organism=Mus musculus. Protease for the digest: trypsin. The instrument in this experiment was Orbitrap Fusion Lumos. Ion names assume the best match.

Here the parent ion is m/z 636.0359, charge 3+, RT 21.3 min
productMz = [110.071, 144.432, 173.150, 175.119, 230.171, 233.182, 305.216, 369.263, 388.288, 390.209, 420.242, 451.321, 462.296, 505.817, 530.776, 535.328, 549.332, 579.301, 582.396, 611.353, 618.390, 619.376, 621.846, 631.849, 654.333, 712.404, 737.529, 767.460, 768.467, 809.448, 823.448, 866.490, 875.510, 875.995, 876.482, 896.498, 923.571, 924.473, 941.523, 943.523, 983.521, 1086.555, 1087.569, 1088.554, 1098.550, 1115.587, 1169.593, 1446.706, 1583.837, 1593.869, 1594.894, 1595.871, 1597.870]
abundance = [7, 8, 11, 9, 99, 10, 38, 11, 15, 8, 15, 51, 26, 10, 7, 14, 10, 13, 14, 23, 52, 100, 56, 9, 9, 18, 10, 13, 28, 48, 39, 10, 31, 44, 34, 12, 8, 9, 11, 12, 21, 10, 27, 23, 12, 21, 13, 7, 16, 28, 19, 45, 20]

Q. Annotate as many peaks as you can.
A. y1 +K(tmtpro) 451.321 | y2 +C(cam) 611.353 | y3 +T 712.404 | y4 +P 809.448 | y5 +S 896.498 | y6 +S 983.521 | y7 +D 1098.550 | y8 +A 1169.593 | b1 +(tmtpro)-K(tmtpro) 737.529 | b1^2 369.263 | b3 +AD 923.571 | b3^2 462.296 | b4^2 +S 505.817 | b5^2 +S 549.332 | whole tag 305.216

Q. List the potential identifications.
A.
* (tmtpro)-K(tmtpro)ADSSPTC(cam)K(tmtpro) (prob. 99%)

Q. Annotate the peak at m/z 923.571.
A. You are looking at b3 at m/z 923.571, which corresponds to the first 3 residues (KAD), charge 1+.

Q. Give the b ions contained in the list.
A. b1, b3, b4 and b5.

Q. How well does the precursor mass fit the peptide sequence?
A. The error is +2.5 ppm, given a calculated m/z of 636.0343.